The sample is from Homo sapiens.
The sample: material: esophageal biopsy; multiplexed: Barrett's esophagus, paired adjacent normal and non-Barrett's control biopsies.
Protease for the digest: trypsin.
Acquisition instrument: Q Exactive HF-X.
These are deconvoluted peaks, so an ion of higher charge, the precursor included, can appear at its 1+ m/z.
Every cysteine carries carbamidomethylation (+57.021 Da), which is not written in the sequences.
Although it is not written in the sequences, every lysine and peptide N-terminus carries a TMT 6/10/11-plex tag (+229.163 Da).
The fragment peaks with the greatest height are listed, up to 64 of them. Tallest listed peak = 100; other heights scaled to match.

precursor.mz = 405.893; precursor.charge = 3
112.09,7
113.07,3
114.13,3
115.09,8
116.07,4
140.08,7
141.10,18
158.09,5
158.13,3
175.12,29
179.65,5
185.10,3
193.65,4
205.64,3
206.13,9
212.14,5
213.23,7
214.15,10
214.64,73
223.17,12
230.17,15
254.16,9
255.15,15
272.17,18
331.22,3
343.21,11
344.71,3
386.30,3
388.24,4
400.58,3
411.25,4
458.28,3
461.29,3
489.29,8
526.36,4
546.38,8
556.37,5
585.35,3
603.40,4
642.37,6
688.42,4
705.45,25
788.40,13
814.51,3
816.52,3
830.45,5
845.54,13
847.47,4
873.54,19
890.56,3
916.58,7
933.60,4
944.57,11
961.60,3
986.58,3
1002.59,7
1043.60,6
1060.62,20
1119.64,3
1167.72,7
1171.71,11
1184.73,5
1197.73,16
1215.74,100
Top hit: TGTPSDPRR, 80% or TGTPSDRPR, 10%
Observed mass: 1214.657 Da
Marked peaks (best match):
- y(1), 175.12
- y(3)(2+), 214.64
- b(1), 331.22
- b(2), 388.24
- b(3), 489.29
- b(6), 788.40
- y(1)-17, 158.09
- y(3)-17, 411.25
- y(3)-17(2+), 206.13
- a(3), 461.29
- imm. R-17, 112.09
- intact tag, 230.17